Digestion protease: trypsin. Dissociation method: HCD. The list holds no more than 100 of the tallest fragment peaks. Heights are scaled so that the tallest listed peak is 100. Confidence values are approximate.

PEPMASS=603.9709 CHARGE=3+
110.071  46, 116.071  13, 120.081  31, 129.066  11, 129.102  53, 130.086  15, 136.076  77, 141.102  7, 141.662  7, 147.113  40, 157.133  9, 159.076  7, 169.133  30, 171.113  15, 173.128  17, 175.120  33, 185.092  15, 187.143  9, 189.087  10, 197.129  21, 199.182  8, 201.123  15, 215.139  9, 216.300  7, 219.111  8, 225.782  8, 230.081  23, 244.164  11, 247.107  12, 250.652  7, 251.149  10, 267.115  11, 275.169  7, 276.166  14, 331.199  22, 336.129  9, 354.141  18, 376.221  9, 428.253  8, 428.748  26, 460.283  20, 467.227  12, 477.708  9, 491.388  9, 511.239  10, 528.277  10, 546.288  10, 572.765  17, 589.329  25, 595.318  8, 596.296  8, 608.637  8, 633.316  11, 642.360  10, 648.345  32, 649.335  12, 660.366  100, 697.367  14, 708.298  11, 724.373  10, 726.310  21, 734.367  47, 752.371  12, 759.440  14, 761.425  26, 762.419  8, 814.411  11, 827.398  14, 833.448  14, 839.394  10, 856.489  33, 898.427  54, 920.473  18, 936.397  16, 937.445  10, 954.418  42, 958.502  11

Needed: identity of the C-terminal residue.
That is arginine (R).

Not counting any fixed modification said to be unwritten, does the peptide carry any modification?
Yes. Reportable: deamidation on N6.

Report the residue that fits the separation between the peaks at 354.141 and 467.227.
For a gap of 113.086, the match is leucine or isoleucine (L/I), with residue mass 113.084.

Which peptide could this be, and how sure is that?
ESHLSN[Deamidated]GLDPVAETAIR (fairly high, 95%)

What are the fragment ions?
110.071 imm. H, 175.120 y1, 189.087 a2, 336.129 b3-H2O, 354.141 b3, 428.748 y8++, 460.283 y4, 467.227 b4, 477.708 b9++, 589.329 y5, 642.360 y6-H2O, 660.366 y6, 708.298 b7-H2O, 726.310 b7, 759.440 y7, 839.394 b8, 856.489 y8, 936.397 b9-H2O, 954.418 b9

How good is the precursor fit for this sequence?
From the calculated m/z, 603.9708, an error of +0.2 ppm follows.

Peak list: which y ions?
y1, y4, y5, y6, y7 and y8.

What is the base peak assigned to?
The ion y6 accounts for m/z 660.366: the last 6 residues (AETAIR), charge 1+.